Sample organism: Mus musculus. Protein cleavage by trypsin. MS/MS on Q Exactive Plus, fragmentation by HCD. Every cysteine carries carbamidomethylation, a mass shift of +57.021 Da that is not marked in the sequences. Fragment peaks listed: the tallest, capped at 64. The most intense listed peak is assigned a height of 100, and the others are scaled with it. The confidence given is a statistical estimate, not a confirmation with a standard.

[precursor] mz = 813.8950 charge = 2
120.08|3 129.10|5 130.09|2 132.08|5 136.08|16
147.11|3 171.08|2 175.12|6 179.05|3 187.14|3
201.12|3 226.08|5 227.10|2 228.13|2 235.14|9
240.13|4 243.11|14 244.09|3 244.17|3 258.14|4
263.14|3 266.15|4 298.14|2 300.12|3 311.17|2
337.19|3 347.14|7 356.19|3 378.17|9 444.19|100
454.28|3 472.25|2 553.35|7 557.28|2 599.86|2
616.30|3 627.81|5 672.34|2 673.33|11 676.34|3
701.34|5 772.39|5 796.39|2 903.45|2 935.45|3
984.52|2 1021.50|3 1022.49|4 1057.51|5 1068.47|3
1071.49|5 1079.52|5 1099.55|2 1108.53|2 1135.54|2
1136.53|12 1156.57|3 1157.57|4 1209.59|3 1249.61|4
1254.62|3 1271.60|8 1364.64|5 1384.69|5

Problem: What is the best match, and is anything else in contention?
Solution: {"NQIDVNEISCHLGK": "probable"}

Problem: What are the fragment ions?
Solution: y1 at 147.11, y4 at 454.28, y6 at 701.34, y9 at 1057.51, y10 at 1156.57, y11 at 1271.60, y12 at 1384.69, b2 at 243.11, b3 at 356.19, y1-H2O at 129.10, y1-NH3 at 130.09, b2-NH3 at 226.08, y10 iso1 at 1157.57